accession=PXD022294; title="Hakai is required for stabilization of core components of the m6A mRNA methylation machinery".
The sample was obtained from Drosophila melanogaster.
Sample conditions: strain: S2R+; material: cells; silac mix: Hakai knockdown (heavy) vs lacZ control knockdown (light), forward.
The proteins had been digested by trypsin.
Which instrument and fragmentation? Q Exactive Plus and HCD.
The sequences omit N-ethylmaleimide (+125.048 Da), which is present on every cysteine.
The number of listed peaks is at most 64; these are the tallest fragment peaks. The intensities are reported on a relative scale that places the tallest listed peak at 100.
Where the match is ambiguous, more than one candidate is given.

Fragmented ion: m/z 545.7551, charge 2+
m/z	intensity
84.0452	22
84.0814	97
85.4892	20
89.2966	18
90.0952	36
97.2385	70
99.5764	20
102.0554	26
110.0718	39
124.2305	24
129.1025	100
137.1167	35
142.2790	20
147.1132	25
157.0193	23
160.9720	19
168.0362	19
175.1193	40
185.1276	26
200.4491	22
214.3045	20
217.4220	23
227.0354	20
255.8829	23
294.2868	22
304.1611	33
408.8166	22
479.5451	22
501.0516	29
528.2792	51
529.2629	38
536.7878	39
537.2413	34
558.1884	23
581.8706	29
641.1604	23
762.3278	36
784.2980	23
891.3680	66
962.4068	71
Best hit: KAEAEEEER - 0.99
Mods: none
Chemical formula: C43H71N13O20
Theoretical neutral mass: 1089.4938 Da
Precursor mass error: +1.7 ppm
Intensity explained: 34%
Bonds covered: 6 of 8
Observed mass: 1089.496 Da
Labelled peaks: 84.0452 -> immonium E-H2O, 84.0814 -> immonium K-NH3, 102.0554 -> immonium E, 175.1193 -> y1, 304.1611 -> y2, 529.2629 -> b5, 537.2413 -> p-NH3++, 762.3278 -> y6, 891.3680 -> y7, 962.4068 -> y8